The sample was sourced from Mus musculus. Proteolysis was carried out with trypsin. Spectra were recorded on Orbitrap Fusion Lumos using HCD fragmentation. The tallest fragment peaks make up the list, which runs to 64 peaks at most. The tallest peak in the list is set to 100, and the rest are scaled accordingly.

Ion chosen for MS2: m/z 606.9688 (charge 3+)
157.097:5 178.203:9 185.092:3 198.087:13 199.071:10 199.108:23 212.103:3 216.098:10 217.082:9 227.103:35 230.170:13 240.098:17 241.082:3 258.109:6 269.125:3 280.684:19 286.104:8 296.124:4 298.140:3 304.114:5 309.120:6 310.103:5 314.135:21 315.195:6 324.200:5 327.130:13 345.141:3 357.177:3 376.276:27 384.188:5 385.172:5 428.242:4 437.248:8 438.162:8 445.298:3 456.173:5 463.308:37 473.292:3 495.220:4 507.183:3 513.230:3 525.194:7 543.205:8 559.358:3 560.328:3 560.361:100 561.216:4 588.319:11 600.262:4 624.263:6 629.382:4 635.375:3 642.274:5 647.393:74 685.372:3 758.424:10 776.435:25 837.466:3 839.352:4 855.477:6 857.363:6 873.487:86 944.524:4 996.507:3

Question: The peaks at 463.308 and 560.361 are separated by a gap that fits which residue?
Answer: Gap of 97.053 observed, consistent with residue mass 97.053 for proline (P).

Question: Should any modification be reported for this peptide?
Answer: Yes, this peptide carries a TMT 6/10/11-plex tag on K15.

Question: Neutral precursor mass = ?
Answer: Evaluating 3 × (m/z − 1.00728) gives 1817.885 Da.

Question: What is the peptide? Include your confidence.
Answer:
1. EQSESVNTAPESPSK[TMT6plex]: 99%

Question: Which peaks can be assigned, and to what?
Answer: 376.276 y1+; 463.308 y2+; 560.361 y3+; 280.684 y3++; 647.393 y4+; 324.200 y4++; 776.435 y5+; 873.487 y6+; 437.248 y6++; 944.524 y7+; 258.109 b2+; 345.141 b3+; 561.216 b5+; 445.298 y2-H2O+; 629.382 y4-H2O+; 315.195 y4-H2O++; 758.424 y5-H2O+; 855.477 y6-H2O+; 428.242 y6-H2O++; 240.098 b2-H2O+; 241.082 b2-NH3+; 327.130 b3-H2O+; 456.173 b4-H2O+; 543.205 b5-H2O+; 642.274 b6-H2O+; 857.363 b8-H2O+; 157.097 internal-SP-CO; 185.092 internal-SP; 198.087 internal-QS-H2O; 199.071 internal-SE-H2O; 199.108 internal-PE-CO; 216.098 internal-QS; 217.082 internal-SE; 227.103 internal-PE; 286.104 internal-SES-H2O; 296.124 internal-PES-H2O; 298.140 internal-APE; 304.114 internal-SES; 314.135 internal-PES; 384.188 internal-NTAP; 385.172 internal-APES; 230.170 whole tag

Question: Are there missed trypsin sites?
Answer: Zero.

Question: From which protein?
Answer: BRCA1-associated protein (Brap, Q99MP8), residues 105 to 119.

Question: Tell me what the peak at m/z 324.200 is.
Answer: At m/z 324.200: y4++, corresponding to the last 4 residues (SPSK), charge 2+.

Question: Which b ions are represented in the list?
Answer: b2, b3 and b5.